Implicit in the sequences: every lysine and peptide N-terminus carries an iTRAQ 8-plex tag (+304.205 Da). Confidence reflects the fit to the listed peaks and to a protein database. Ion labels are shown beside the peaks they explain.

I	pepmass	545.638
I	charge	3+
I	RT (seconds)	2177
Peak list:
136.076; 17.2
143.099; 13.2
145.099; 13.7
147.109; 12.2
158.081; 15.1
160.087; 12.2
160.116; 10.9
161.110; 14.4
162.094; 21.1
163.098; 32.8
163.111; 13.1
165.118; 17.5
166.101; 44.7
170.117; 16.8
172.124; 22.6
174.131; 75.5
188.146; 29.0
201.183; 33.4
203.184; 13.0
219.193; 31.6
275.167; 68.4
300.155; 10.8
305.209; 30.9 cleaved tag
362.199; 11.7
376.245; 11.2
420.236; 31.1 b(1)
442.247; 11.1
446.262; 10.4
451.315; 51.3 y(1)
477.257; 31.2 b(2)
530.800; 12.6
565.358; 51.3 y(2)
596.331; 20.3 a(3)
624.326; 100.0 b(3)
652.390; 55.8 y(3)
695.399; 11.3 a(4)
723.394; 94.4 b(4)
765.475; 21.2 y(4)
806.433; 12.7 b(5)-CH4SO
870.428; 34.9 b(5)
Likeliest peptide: N[+0.9840]GFVM[+15.9949]LSNK
Match probability: 99%
Formula: C58[13C]14H119N17[15N]2O21S
Theoretical neutral mass: 1633.8959 Da
Share of listed intensity explained: 48%
Protein's organism: Bos taurus
Residues whose order the peaks leave open: none

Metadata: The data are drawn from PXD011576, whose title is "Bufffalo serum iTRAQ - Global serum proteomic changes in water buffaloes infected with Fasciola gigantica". The sample derives from Bos taurus. Conditions of this sample: material: serum; extract: abundant protein depletion (ProteoMiner), tryptic peptides. Protease used: trypsin. Spectra were recorded on LTQ Orbitrap using HCD fragmentation.